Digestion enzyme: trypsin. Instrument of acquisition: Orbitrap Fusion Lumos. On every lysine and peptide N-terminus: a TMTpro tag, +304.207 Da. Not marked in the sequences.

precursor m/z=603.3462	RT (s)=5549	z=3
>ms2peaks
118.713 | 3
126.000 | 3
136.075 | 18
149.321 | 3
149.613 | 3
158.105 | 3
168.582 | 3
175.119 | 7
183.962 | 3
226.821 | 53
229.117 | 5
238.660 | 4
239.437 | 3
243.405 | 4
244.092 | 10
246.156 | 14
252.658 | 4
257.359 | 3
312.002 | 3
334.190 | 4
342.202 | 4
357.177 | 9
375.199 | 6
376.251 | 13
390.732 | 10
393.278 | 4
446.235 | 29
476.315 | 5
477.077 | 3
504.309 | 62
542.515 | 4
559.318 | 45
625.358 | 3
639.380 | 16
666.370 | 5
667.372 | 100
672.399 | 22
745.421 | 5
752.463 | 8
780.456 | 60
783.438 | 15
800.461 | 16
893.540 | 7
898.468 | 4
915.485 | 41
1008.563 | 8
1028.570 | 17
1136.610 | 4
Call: AQYLIDQLLAEAR
Certainty: confident
Also possible: -
Chemical formula: C75[13C]7H135N19[15N]2O24; Precursor error: +0.2 ppm; Bonds covered: 12 of 12; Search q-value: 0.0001; Observed mass: 1807.017 Da
Ions assigned:
175.119: y1
246.156: y2
375.199: y3
446.235: y4
559.318: y5
672.399: y6
800.461: y7
915.485: y8
1028.570: y9
376.251: b1
504.309: b2
667.372: b3
780.456: b4
893.540: b5
1008.563: b6
783.438: y7-NH3
898.468: y8-NH3
476.315: a2
639.380: a3
752.463: a4
229.117: int ID
244.092: int DQ
342.202: int LID
357.177: int IDQ
136.075: imm(Y)